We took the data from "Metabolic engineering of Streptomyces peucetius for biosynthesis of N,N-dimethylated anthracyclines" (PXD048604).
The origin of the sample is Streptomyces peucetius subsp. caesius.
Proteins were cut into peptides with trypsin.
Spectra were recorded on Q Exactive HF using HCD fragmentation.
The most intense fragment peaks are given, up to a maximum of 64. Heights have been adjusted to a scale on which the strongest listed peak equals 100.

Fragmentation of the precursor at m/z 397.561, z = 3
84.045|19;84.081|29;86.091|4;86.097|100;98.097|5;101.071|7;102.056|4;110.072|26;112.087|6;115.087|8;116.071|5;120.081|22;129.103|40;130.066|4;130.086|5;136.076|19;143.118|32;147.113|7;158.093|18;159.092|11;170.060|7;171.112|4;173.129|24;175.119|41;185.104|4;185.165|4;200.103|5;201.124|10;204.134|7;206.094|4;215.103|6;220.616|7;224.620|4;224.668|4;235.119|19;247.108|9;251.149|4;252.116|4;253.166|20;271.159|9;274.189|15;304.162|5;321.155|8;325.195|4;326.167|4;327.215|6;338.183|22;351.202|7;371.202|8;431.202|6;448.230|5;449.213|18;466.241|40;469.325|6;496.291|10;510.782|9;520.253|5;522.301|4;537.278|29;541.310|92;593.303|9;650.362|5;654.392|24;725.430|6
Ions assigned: y1 +R = 175.119; y2 +Y = 338.183; y3 +Q = 466.241; y4 +A = 537.278; y5 +L = 650.362; y8^2+ +RVD = 510.782; b1 +(cam)-L = 171.112; b2 +R = 327.215; b4 +VD = 541.310; b4^2+ = 271.159; b5 +L = 654.392; b6 +A = 725.430; y1-17 = 158.093; y2-17 = 321.155; y3-18 = 448.230; y3-17 = 449.213; y4-17 = 520.253; a1 = 143.118; int AQ = 200.103; int VD = 215.103; int RVD = 371.202; imm Q-17 = 84.045; imm L/I = 86.097; imm Q = 101.071; imm R-17 = 112.087; imm Y = 136.076
Best match: (cam)-LRVDLAQYR 0.85
PTMs: carbamidomethylation on the N-terminus; Chemical formula: C52H87N17O15; Backbone bonds with an ion: 7 of 8; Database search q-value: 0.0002; Protein match: ATP synthase subunit alpha (atpA, A0ABY6IC07); Protein positions: 394-402; Protein's organism: Streptomyces peucetius; Residues the ladder does not order: V3-D4